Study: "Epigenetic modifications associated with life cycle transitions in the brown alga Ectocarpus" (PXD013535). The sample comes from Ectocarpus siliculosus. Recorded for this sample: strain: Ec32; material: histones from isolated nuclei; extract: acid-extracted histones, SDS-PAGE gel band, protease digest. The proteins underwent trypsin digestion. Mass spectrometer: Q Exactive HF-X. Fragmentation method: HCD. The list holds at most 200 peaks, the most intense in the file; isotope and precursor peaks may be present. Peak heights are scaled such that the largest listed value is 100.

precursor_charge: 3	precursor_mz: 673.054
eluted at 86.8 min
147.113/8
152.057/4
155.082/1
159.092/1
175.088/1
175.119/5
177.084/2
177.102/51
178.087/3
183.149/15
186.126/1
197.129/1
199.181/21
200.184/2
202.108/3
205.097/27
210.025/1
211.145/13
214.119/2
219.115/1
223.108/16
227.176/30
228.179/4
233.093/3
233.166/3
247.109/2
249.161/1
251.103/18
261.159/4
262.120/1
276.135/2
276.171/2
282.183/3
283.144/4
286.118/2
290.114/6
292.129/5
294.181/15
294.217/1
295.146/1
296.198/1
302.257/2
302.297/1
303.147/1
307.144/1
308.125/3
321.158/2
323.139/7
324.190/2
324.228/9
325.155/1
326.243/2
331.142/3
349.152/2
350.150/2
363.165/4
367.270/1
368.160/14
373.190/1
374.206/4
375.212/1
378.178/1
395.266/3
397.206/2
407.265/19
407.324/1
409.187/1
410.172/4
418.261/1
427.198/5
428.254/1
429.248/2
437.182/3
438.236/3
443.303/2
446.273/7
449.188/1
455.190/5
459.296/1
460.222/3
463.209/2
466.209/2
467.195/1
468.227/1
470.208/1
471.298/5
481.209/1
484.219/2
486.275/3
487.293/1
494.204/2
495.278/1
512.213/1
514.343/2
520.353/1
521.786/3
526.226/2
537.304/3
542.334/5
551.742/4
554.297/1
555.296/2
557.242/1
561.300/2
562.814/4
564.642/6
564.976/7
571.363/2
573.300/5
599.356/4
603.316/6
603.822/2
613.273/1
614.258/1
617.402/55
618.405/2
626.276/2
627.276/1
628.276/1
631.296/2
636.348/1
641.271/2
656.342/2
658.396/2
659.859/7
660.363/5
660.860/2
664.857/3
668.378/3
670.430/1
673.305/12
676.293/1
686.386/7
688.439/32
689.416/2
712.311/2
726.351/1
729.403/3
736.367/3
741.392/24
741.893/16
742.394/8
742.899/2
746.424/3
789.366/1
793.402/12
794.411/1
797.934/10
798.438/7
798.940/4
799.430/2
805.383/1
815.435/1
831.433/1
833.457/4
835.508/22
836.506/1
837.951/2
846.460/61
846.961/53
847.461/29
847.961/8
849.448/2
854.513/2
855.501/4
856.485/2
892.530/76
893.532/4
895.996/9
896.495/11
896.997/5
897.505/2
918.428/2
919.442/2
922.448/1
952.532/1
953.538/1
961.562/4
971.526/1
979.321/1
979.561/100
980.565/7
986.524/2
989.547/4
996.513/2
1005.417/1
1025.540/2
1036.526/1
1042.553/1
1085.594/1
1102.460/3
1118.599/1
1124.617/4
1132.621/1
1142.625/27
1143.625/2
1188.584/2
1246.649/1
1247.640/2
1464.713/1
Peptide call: LLVPLYIYPLRDDSLAR
Match confidence: 99%
Modifications: none
Chemical formula: C95H153N23O25
Calculated monoisotopic mass: 2016.1408 Da
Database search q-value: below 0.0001
Source protein: Spherulation-specific family 4 (Esi_0011_0151, D8LCQ3)
Residues whose order the peaks leave open: P9-D12, S14-A16
Marked peaks:
ion	m/z
y1	175.12
y4	446.27
y5	561.30
y9++	521.79
y10++	603.32
y11++	659.86
y12++	741.39
y13++	797.93
y14++	846.46
y14+++	564.64
y15++	896.00
y16++	952.53
b2	227.18
b3	326.24
y4-NH3	429.25
y9-NH3	1025.54
y14-NH3++	837.95
a2	199.18
internal-PLY	374.21
internal-PLYI	487.29
a2 iso1	200.18
b2 iso1	228.18
internal-PLY iso1	375.21
y14+++ iso1	564.98
y10++ iso1	603.82
y11++ iso1	660.36
y11++ iso2	660.86
y12++ iso1	741.89
y12++ iso2	742.39
y12++ iso3	742.90
y13++ iso1	798.44
y13++ iso2	798.94
y14++ iso1	846.96
y14++ iso2	847.46
y14++ iso3	847.96
y15++ iso1	896.50
y15++ iso2	897.00
y15++ iso3	897.51
Probably co-isolated: GFYSGFAPILFK (2+), giving y1 147.11, b2 205.10, y2 294.18, b3 368.16, y3 407.27, b4 455.19, b5 512.21, y4 520.35, y5 617.40, y6 688.44, y7 835.51, y8 892.53, y9 979.56, y10 1142.63